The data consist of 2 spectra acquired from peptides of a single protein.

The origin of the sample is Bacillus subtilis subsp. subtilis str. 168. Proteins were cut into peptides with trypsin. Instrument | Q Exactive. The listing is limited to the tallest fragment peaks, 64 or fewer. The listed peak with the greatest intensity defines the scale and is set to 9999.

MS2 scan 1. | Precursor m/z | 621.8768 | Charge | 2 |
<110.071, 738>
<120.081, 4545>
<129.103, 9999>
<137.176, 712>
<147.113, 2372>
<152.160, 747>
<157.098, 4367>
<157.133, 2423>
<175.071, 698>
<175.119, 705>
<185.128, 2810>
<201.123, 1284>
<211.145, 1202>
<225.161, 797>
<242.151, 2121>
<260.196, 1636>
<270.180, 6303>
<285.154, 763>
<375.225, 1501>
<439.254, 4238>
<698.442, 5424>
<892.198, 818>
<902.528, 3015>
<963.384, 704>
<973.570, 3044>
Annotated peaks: y1 +K 147.113; y2 +I 260.196; y3 +D 375.225; y6 +PLI 698.442; y8 +GF 902.528; y9 +A 973.570; b2 +GV 157.098; b3 +L 270.180; a2 129.103; int. LA-CO 157.133; int. LA 185.128; int. PL 211.145; int. LAG 242.151; int. PLID 439.254; imm. F 120.081
Hits:
  GVLAGFPLIDIK	99%

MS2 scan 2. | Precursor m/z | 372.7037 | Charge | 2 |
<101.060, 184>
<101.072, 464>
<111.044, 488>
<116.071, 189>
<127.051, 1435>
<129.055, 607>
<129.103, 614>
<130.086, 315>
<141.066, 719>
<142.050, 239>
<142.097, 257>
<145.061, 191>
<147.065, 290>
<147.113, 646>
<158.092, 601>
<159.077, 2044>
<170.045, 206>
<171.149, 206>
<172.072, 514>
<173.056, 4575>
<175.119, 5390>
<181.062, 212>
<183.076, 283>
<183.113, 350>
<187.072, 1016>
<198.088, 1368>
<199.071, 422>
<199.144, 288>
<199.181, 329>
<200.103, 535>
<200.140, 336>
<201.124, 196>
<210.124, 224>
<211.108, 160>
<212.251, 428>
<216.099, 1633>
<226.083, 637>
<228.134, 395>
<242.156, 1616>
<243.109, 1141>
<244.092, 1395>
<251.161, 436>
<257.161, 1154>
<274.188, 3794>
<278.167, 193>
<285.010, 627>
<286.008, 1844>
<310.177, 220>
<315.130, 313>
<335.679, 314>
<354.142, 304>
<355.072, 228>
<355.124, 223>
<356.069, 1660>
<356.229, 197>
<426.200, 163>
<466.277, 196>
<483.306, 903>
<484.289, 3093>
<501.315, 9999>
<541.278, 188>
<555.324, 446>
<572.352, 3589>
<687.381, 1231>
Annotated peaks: y1 +R 175.119; y2 +V 274.188; y4 +QV 501.315; y4++ 251.161; y5 +A 572.352; y6 +N[Deamidated] 687.381; b2 +GN[Deamidated] 173.056; b3 +A 244.092; y1-NH3 158.092; y2-NH3 257.161; y3-NH3 356.229; y4-H2O 483.306; y4-NH3 484.289; y5-NH3 555.324; y5-NH3++ 278.167; y6-NH3++ 335.679; b3-H2O 226.083; b4-H2O 354.142; b4-NH3 355.124; a2 145.061; a3 216.099; int. N[Deamidated]A-CO 159.077; int. VV-CO 171.149; int. N[Deamidated]A 187.072; int. VV 199.144; int. AQ 200.103; int. QV-CO 200.140; int. QV 228.134; int. N[Deamidated]AQ 315.130; imm. Q 101.072
Hits:
  GN[Deamidated]AQVVR	99%

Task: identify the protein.
Elongation factor G (fusA, P80868).

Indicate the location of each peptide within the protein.
GVLAGFPLIDIK (551-562), GNAQVVR (636-642).

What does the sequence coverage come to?
Together they cover 19 out of 692 residues (3%).